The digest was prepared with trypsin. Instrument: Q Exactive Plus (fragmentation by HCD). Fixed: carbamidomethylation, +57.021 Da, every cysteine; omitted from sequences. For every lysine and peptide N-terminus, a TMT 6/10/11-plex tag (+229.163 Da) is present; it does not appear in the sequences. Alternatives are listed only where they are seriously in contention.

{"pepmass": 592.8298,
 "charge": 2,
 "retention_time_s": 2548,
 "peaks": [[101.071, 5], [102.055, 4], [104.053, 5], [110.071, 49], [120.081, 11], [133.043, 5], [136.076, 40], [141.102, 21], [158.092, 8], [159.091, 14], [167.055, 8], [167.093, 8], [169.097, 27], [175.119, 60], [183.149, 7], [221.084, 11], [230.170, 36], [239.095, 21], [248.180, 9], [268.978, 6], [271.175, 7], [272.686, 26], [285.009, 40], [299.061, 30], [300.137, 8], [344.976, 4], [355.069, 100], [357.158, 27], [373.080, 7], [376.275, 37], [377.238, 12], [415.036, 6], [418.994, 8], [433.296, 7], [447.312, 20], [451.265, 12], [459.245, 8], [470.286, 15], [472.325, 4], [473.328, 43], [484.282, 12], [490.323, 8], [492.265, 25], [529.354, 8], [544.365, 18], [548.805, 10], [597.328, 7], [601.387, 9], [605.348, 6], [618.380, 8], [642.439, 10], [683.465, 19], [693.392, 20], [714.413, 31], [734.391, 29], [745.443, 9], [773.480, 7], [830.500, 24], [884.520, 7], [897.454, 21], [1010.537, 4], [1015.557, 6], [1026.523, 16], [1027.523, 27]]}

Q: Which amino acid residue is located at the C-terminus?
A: Residue: arginine (R).

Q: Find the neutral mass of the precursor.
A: That works out to 1183.645 Da: (m/z − 1.00728) × 2.

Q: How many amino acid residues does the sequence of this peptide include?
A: It has 7 residues.

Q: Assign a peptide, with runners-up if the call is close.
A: FDLEYIR 99%

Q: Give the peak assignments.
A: 175.12 is y1+ | 136.08 is Y immonium | 230.17 is whole tag | 734.39 is b4+ | 492.27 is b2+ | 897.45 is b5+ | 693.39 is y5+ | 451.27 is y3+ | 377.24 is b1+ | 120.08 is F immonium | 158.09 is y1-NH3+ | 271.18 is y2-NH3+ | 605.35 is b3+ | 1010.54 is b6+ | 102.06 is E immonium

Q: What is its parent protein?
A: Undecaprenyl-phosphate glucose phosphotransferase (E8L03_20205, A0ABX6NKF9), residues 474 to 480.